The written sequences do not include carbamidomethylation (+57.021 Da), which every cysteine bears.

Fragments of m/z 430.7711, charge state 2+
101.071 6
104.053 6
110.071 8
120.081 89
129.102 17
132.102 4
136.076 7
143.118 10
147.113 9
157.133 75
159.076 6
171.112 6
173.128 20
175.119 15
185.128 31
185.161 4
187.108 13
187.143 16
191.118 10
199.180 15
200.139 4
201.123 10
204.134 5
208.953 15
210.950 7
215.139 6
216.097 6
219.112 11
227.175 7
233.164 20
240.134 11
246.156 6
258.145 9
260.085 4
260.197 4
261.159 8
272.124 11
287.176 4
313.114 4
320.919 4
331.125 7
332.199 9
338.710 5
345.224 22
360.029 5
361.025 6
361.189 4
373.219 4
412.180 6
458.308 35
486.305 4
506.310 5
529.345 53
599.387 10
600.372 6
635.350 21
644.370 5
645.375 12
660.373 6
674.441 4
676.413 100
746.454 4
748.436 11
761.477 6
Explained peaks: y(1) +R (175.119), y(3) +GI (345.224), y(4) +L (458.308), y(5) +A (529.345), y(6) +F (676.413), y(6)^2 (338.710), b(2) +AL (185.128), b(3) +F (332.199), a(2) (157.133), int LG-CO (143.118), int LG (171.112), int FA-CO (191.118), int FA (219.112), int LF-CO (233.164), int LF (261.159), immonium F (120.081)
Shortlist:
1) ALFALGIR, near certain
Matched intensity: 57% | Backbone bonds with an ion: 5 of 7 | Protein's organism: Bacteroides intestinalis | Order not fixed by the main ion series: A1-L2, G6-I7

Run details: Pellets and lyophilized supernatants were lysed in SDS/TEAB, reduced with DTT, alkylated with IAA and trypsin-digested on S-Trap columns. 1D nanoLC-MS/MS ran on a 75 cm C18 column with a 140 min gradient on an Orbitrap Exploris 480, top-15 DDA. Enzyme used for proteolysis: trypsin. MS instrument: Orbitrap Exploris 480 | fragmentation: HCD.